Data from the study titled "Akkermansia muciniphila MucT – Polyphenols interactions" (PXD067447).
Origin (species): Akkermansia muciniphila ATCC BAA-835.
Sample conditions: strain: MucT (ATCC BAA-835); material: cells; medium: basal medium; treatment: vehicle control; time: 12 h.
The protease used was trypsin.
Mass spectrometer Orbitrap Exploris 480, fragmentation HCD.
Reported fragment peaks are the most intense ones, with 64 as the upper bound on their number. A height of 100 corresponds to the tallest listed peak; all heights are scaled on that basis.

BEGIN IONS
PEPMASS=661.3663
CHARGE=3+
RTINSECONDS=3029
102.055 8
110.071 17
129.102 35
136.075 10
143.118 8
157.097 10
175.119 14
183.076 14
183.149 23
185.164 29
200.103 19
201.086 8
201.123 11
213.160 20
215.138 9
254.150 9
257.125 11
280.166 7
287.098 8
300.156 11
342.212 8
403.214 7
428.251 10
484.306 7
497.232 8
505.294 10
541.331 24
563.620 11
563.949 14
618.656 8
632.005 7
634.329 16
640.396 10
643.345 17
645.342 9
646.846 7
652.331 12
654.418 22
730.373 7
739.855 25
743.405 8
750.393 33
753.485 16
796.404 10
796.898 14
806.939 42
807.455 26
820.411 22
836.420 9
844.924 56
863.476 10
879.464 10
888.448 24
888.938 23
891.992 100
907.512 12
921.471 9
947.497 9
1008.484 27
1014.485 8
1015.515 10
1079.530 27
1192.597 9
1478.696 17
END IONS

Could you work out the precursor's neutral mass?
The m/z less the proton mass (1.00728), all multiplied by 3, is 1981.077 Da.

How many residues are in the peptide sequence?
17 residues long.

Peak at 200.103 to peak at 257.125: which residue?
The distance between the peaks is 57.022, which fits the residue mass of glycine (G), 57.021.

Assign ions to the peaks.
{"175.119": "y1", "403.214": "y3", "645.342": "y5", "643.345": "y10^2+", "750.393": "y12^2+", "806.939": "y13^2+", "863.476": "y14^2+", "891.992": "y15^2+", "200.103": "b2", "257.125": "b3", "947.497": "y16-NH3^2+", "183.076": "b2-NH3", "102.055": "Imm-E"}

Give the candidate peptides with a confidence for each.
AQGLIVDRIEELLEPMR [0.99]

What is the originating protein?
DNA primase (dnaG, B2UM01), residues 477 to 493.

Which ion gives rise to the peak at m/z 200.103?
m/z 200.103 = b2; the first 2 residues (AQ), charge 1+.